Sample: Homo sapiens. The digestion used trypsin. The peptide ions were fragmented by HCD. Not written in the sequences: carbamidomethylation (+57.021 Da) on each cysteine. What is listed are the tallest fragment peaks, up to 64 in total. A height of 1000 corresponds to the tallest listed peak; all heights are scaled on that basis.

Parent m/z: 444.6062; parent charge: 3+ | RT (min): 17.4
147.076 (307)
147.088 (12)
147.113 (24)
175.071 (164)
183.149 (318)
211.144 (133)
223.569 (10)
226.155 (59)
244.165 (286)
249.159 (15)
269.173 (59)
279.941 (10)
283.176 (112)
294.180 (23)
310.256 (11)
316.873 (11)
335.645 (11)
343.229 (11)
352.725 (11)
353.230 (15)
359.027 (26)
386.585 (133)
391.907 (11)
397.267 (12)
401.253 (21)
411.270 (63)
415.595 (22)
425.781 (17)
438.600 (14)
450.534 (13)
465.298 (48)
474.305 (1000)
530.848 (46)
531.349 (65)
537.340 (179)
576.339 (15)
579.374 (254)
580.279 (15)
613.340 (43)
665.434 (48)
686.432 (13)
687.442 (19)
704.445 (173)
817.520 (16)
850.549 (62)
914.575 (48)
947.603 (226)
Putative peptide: SSPLPGKKPPVPK
Match probability: 99%
Mods: none
Formula: C62H106N16O16
Calculated mass: 1330.7973 Da
Mass error: -0.4 ppm
From protein: Lymphocyte cytosolic protein 2 (LCP2, Q13094)
Position in protein: 297-309
Taxon: Homo sapiens
Precursor neutral mass: 1330.797 Da
Residues whose order the peaks leave open: P9-V11
Fragment ions:
147.076 (307) (a2)
147.088 (12) (?)
147.113 (24) (y1)
175.071 (164) (b2)
183.149 (318) (internal PL-CO)
211.144 (133) (internal PL)
223.569 (10) (?)
226.155 (59) (y2-H2O)
244.165 (286) (y2)
249.159 (15) (?)
269.173 (59) (y5(2+))
279.941 (10) (?)
283.176 (112) (internal PGK)
294.180 (23) (internal PPV)
310.256 (11) (?)
316.873 (11) (?)
335.645 (11) (?)
343.229 (11) (?)
352.725 (11) (?)
353.230 (15) (?)
359.027 (26) (?)
386.585 (133) (y11(3+))
391.907 (11) (?)
397.267 (12) (y7(2+))
401.253 (21) (?)
411.270 (63) (internal PGKK)
415.595 (22) (y12(3+))
425.781 (17) (y8(2+))
438.600 (14) (parent-H2O(3+))
450.534 (13) (?)
465.298 (48) (?)
474.305 (1000) (y9(2+))
530.848 (46) (y10(2+))
531.349 (65) (?)
537.340 (179) (y5)
576.339 (15) (?)
579.374 (254) (y11(2+))
580.279 (15) (?)
613.340 (43) (?)
665.434 (48) (y6)
686.432 (13) (?)
687.442 (19) (?)
704.445 (173) (?)
817.520 (16) (?)
850.549 (62) (y8)
914.575 (48) (?)
947.603 (226) (y9)